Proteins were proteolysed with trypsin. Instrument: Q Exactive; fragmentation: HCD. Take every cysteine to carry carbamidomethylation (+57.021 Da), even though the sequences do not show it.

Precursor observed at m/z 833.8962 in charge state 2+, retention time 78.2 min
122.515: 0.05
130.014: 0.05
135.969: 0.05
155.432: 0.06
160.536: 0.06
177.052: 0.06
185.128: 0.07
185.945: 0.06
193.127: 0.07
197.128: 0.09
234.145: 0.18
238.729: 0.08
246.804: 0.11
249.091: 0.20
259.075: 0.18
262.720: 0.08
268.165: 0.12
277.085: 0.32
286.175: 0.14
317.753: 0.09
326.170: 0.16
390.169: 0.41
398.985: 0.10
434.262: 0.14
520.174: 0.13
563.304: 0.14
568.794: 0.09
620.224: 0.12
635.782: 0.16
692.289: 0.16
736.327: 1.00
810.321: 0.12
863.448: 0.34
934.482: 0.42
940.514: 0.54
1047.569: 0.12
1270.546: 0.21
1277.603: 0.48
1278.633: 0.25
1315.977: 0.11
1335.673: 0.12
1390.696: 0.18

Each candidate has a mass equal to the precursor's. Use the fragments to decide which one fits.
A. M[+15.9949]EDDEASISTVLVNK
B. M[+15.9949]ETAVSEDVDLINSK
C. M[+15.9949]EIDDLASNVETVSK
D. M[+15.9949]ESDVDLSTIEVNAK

Candidate C: M[+15.9949]EIDDLASNVETVSK. The b and y ion matches total 2 for A, 3 for B, 10 for C and 2 for D.

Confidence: 99%
Fragment matches: 934.482 [y(9)+]; 390.169 [b(3)+]; 863.448 [y(8)+]; 277.085 [b(2)+]; 249.091 [a(2)+]; 259.075 [b(2)-H2O+]; 234.145 [y(2)+]; 1390.696 [y(13)+]; 326.170 [b(3)-CH4SO+]; 563.304 [y(5)+]; 434.262 [y(4)+]; 620.224 [b(5)+]; 1047.569 [y(10)+]; 185.128 [LA internal]